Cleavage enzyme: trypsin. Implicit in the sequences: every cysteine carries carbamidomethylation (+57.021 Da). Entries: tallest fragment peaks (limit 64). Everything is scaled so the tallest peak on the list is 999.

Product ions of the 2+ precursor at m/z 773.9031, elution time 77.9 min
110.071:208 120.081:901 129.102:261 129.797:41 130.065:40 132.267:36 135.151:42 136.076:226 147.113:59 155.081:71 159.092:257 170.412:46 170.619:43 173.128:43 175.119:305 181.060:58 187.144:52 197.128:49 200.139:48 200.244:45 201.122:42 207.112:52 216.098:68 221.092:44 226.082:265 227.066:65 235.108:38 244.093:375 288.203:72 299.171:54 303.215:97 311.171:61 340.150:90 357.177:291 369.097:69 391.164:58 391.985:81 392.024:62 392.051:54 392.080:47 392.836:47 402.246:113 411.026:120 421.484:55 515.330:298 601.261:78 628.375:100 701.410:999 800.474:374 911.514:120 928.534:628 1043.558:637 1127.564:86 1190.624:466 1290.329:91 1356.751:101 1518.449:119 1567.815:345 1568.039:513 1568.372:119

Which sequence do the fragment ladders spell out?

Since the precursor at m/z 773.9031 has charge 2+, its neutral mass is 1545.792 Da.

Here is the y series, read from the C-terminus and starting from water plus a proton (19.018):
y1 175.119: +156.101 = R
y2 288.203: +113.084 = L/I
y3 402.246: +114.043 = N
y4 515.330: +113.084 = L/I
y5 701.410: +186.080 = W
y6 800.474: +99.064 = V
y7 928.534: +128.060 = Q
y8 1043.558: +115.024 = D
y9 1190.624: +147.066 = F
Going from the last y ion to the whole peptide (MH+): 356.17 = an unresolved gap

b ladder (N-terminus first), start = proton (1.007):
b2 244.093: +243.086 = tentatively D + Q, or E + N, or G + W, order unknown
b3 357.177: +113.084 = L/I

Partial sequence: [243.086 Da]LFDQVWLNLR. Any L could be I.

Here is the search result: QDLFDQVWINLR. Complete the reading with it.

243.086 = QD (calculated 243.086)
Peptide mass: 1545.794 Da (calculated).

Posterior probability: 99%
Fragment annotation: 175.119 (y1 +R) | 288.203 (y2 +L) | 402.246 (y3 +N) | 515.330 (y4 +I) | 701.410 (y5 +W) | 800.474 (y6 +V) | 928.534 (y7 +Q) | 1043.558 (y8 +D) | 1190.624 (y9 +F) | 244.093 (b2 +QD) | 357.177 (b3 +L) | 911.514 (y7-NH3) | 226.082 (b2-H2O) | 227.066 (b2-NH3) | 340.150 (b3-NH3) | 601.261 (b5-H2O) | 216.098 (a2) | 391.164 (FDQ internal) | 120.081 (Imm-F) | 159.092 (Imm-W)